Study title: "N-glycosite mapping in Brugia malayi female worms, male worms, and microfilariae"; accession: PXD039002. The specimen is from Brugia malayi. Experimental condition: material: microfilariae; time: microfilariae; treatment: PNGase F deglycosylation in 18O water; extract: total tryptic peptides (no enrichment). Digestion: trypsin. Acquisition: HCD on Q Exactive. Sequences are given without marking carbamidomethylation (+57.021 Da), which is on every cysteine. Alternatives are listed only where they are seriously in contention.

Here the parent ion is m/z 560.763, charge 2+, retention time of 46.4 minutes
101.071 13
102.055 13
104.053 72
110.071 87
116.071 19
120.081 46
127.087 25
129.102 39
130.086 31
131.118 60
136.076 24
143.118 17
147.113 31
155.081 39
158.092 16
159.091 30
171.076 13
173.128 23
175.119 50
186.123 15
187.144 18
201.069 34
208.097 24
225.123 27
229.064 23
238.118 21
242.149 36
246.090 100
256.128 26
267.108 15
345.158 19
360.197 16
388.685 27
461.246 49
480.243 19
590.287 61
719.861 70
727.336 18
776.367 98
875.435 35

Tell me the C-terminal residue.
R = arginine.

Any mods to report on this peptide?
No.

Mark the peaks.
y1 +R at 175.119; y3 +GQ at 360.197; y4 +T at 461.246; y5 +E at 590.287; y6 +W at 776.367; y6²⁺ at 388.685; y7 +V at 875.435; b2 +MN at 246.090; b3 +V at 345.158; y1-NH3 at 158.092; b2-NH3 at 229.064; imm(Q) at 101.071; imm(E) at 102.055; imm(M) at 104.053; imm(W) at 159.091

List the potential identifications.
MNVWETGQR 99%